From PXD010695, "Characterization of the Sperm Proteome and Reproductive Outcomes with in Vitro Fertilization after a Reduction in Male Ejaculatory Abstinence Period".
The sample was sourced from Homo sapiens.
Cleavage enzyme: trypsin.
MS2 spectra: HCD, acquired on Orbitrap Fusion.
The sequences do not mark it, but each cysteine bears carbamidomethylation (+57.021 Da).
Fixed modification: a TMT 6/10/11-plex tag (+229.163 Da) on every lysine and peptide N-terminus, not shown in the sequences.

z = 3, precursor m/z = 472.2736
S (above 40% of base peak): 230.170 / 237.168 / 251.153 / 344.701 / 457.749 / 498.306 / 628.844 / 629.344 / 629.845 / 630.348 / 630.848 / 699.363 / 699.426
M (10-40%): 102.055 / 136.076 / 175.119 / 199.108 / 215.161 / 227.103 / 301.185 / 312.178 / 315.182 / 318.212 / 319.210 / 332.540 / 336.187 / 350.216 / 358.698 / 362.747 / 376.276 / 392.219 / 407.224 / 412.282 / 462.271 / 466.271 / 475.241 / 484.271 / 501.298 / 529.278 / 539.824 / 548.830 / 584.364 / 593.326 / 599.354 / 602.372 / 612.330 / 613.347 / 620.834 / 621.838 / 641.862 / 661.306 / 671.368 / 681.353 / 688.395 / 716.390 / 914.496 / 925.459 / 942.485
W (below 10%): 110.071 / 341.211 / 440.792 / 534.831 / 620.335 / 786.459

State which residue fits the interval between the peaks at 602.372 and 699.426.
Observed difference: 97.054. Matching residue: proline (P). Residue mass: 97.053.

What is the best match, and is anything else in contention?
1) RDQSPEPK 99%

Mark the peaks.
102.055: immonium E, 230.170: tag ion, 237.168: y2++, 251.153: b2++, 315.182: b3++, 341.211: y4-H2O++, 350.216: y4++, 358.698: b4++, 376.276: y1, 407.224: b5++, 466.271: parent-H2O+++, 484.271: b2-NH3, 501.298: b2, 584.364: y3-H2O, 602.372: y3, 612.330: b3-NH3, 688.395: a4, 699.363: b4-NH3, 699.426: y4, 716.390: b4, 786.459: y5, 925.459: b6-NH3, 942.485: b6

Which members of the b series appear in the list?
b2, b3, b4, b5 and b6.

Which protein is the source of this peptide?
A-kinase anchor protein 3 (AKAP3, O75969), residues 609 to 616.

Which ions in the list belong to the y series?
y1, y2, y3, y4 and y5.